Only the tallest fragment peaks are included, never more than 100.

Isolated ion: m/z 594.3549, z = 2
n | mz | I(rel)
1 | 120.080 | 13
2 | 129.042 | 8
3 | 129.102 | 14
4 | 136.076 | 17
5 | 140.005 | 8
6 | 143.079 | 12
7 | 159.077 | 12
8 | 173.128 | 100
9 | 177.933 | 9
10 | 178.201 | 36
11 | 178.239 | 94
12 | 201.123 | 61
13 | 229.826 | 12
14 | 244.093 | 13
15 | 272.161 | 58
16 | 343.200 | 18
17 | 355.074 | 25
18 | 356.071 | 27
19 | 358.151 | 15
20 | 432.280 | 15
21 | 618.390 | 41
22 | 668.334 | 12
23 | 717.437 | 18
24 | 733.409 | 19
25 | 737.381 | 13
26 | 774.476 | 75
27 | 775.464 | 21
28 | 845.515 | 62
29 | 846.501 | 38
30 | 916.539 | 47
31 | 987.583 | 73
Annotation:
432.280,y4
618.390,y6
717.437,y7
774.476,y8
845.515,y9
916.539,y10
987.583,y11
201.123,b2
272.161,b3
343.200,b4
129.102,y1-H2O
173.128,a2
Top candidate: SLAAAGVSVLTAK
P(correct): 99%
Close rivals: none close
PTMs: none | Theoretical neutral mass: 1186.6921 Da | Mass error: +2.6 ppm | Intensity explained: 59% | Bond coverage: 7 of 12 | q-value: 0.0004 | Protein: Uncharacterized protein (I4F81_010057, A0ACC3CC29) | Residues: 200-212 | Observed mass: 1186.695 Da | Order not shown by the fragments: S1-L2, S8-V9, L10-K13

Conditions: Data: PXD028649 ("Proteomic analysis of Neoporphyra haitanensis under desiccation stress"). The biological source of the sample is Pyropia haitanensis. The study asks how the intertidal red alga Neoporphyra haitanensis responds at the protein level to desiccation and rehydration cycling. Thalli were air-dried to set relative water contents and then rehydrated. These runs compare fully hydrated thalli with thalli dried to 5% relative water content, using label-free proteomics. Sample details: material: thalli; treatment: desiccation to 5% relative water content. Protease used: trypsin. Instrument = Orbitrap Fusion Lumos; fragmentation = HCD.